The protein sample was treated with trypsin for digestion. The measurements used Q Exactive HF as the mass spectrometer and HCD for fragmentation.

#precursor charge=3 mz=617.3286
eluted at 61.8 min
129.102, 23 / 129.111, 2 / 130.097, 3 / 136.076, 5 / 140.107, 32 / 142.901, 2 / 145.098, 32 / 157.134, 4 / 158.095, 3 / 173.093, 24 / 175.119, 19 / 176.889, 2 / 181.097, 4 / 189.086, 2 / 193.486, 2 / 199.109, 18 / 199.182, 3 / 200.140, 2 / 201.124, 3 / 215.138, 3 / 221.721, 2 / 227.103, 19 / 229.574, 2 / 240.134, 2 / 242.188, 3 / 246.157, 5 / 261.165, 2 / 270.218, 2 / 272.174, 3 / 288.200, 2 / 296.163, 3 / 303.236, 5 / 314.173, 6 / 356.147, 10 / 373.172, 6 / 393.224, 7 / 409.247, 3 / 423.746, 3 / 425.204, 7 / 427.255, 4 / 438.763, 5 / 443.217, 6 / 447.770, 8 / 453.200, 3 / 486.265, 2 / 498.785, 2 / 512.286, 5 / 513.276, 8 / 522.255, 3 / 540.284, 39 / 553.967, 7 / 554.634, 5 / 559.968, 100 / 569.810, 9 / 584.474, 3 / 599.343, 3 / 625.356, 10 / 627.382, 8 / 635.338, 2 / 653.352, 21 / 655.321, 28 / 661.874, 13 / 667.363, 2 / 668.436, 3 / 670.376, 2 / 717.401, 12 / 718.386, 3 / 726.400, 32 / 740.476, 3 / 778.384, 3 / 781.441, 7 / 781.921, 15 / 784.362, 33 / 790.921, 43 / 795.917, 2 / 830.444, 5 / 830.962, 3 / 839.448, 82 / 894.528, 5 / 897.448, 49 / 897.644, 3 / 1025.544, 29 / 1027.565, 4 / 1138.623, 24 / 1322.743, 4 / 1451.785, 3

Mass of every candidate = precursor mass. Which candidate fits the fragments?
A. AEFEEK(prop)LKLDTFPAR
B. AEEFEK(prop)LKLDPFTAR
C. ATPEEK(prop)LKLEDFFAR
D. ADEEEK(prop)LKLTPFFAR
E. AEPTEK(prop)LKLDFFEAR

C, which is ATPEEK(prop)LKLEDFFAR. Matched fragment ions of the b and y series: 3 for A, 3 for B, 16 for C, 4 for D and 12 for E.

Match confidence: probable
Peaks accounted for: a2 = 145.098; y1-NH3 = 158.095; b2 = 173.093; y1 = 175.119; int(TP-H2O) = 181.097; int(TP) = 199.109; int(PE) = 227.103; int(LK) = 242.188; y2 = 246.157; int(EK(prop)-H2O) = 296.163; int(EK(prop)) = 314.173; int(PEE) = 356.147; y3 = 393.224; int(EK(prop)L-H2O) = 409.247; int(EEK(prop)-H2O) = 425.204; int(EK(prop)L) = 427.255; int(EEK(prop)) = 443.217; y8²⁺ = 513.276; y13³⁺ = 559.968; int(PEEK(prop)L) = 653.352; y5 = 655.321; y10²⁺ = 661.874; y11-H2O²⁺ = 717.401; y11²⁺ = 726.400; int(PEEK(prop)LK) = 781.441; y12-H2O²⁺ = 781.921; y6 = 784.362; y12²⁺ = 790.921; y13-H2O²⁺ = 830.444; y13²⁺ = 839.448; y7 = 897.448; y8 = 1025.544; y9 = 1138.623; y10 = 1322.743; y11 = 1451.785